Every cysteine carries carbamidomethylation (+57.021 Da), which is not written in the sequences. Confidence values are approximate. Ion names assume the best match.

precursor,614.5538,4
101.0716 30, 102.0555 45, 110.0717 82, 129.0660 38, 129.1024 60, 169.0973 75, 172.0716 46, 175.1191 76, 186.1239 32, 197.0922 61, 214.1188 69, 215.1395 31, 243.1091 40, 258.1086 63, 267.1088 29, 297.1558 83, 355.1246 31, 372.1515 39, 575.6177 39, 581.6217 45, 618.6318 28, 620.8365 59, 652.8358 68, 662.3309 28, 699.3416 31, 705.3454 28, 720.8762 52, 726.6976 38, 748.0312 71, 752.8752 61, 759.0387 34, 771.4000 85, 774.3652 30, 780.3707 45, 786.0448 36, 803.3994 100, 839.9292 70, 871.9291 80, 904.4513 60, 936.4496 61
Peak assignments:
* 175.12 = y1
* 652.84 = y10^2+
* 752.88 = y12^2+
* 803.40 = y13^2+
* 871.93 = y14^2+
* 581.62 = y14^3+
* 936.45 = y15^2+
* 662.33 = y16^3+
* 705.35 = y17^3+
* 748.03 = y19^3+
* 786.04 = y20^3+
* 214.12 = b2
* 620.84 = y10-CH4SO^2+
* 720.88 = y12-CH4SO^2+
* 771.40 = y13-CH4SO^2+
* 839.93 = y14-CH4SO^2+
* 904.45 = y15-CH4SO^2+
* 197.09 = b2-NH3
* 186.12 = a2
* 101.07 = internal GA-CO
* 129.07 = internal GA
* 172.07 = internal NG
* 243.11 = internal NGA
* 258.11 = internal GAE
* 267.11 = internal EH
* 372.15 = internal NGAE
* 102.06 = imm(E)
* 110.07 = imm(H)
Best hit: VNGAEIEHTAEPKEETEIM(+15.99)RR
Reliability: 99%
Elemental formula: C101H167N31O38S; Matched intensity: 75%

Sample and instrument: Origin (species): Macrostomum lignano. Recorded for this sample: strain: DV1. Protease used: trypsin. Mass spectrometer: Q Exactive. Fragmentation method: HCD.